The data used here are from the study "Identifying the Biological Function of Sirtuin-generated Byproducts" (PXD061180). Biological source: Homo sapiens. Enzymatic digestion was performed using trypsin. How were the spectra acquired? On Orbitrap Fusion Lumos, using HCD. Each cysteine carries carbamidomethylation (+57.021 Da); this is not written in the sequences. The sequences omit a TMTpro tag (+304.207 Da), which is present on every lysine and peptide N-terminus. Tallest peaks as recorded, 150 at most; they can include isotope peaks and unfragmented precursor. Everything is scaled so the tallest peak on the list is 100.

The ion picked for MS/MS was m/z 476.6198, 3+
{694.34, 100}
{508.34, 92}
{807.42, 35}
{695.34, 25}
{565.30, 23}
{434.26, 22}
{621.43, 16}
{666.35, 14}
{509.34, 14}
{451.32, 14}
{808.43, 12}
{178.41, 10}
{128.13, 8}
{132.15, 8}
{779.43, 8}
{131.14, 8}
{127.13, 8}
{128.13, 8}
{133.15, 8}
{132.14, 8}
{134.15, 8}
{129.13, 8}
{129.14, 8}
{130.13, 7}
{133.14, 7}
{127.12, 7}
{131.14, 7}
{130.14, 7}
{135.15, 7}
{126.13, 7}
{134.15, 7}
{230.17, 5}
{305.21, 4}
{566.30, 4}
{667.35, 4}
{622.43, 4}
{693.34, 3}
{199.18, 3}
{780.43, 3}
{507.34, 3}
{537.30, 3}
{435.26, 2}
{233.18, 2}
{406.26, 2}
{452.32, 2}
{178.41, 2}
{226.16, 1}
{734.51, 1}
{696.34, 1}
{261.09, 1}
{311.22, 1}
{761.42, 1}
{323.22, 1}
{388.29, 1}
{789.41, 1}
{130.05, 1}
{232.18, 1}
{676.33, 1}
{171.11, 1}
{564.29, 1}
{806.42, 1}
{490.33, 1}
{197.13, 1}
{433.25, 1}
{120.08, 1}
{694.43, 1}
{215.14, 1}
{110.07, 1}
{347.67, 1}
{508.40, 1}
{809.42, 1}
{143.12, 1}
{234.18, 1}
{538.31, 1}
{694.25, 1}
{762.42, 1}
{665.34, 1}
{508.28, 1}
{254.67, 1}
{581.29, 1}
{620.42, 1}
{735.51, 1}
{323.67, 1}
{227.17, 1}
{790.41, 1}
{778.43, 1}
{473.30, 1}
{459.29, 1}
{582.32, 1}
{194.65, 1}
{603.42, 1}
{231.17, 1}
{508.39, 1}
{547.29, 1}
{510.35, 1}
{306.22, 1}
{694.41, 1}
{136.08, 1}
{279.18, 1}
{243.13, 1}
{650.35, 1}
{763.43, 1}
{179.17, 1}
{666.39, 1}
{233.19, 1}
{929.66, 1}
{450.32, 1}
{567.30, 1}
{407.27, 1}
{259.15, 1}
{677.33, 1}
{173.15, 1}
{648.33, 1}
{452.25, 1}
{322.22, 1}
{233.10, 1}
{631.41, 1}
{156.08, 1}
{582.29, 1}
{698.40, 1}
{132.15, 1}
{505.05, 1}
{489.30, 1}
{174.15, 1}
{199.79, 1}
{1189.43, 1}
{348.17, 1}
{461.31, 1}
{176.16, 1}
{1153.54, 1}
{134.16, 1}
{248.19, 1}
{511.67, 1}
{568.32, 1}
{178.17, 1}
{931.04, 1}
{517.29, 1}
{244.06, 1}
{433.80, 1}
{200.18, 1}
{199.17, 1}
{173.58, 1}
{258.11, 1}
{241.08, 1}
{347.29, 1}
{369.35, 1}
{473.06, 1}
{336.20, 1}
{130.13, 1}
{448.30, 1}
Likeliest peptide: EMELLGK [0.98]
Mods: only the fixed ones; Calculated mass: 1426.8351 Da; Protein match: Autophagy-related protein 16-1 (ATG16L1, Q676U5); Residues: 484-490; Organism: Homo sapiens; Measured neutral mass: 1426.838 Da
Annotation: 451.32 [y1 +K], 226.16 [y1++], 508.34 [y2 +G], 254.67 [y2++], 621.43 [y3 +L], 311.22 [y3++], 734.51 [y4 +L], 434.26 [b1 +E], 565.30 [b2 +M], 694.34 [b3 +E], 807.42 [b4 +L], 490.33 [y2-H2O], 603.42 [y3-H2O], 547.29 [b2-H2O], 676.33 [b3-H2O], 789.41 [b4-H2O], 406.26 [a1], 537.30 [a2], 666.35 [a3], 779.43 [a4], 143.12 [int. LG-CO], 171.11 [int. LG], 199.18 [int. LL-CO], 215.14 [int. EL-CO], 227.17 [int. LL], 233.10 [int. ME-CO], 243.13 [int. EL], 261.09 [int. ME], 305.21 [intact tag], 126.13 [reporter], 127.12 [reporter], 127.13 [reporter], 128.13 [reporter], 128.13 [reporter], 129.13 [reporter], 129.14 [reporter], 130.13 [reporter], 130.13 [reporter], 130.14 [reporter], 131.14 [reporter], 131.14 [reporter], 132.14 [reporter], 132.15 [reporter], 132.15 [reporter], 133.14 [reporter], 133.15 [reporter], 134.15 [reporter], 134.15 [reporter], 134.16 [reporter], 135.15 [reporter], 200.18 [int. LL-CO M+1], 306.22 [intact tag M+1], 407.27 [a1 M+1], 435.26 [b1 M+1], 452.32 [y1 M+1], 509.34 [y2 M+1], 510.35 [y2 M+2], 538.31 [a2 M+1], 566.30 [b2 M+1], 567.30 [b2 M+2], 622.43 [y3 M+1], 667.35 [a3 M+1], 677.33 [b3-H2O M+1], 695.34 [b3 M+1], 696.34 [b3 M+2], 735.51 [y4 M+1], 780.43 [a4 M+1], 790.41 [b4-H2O M+1], 808.43 [b4 M+1], 809.42 [b4 M+2]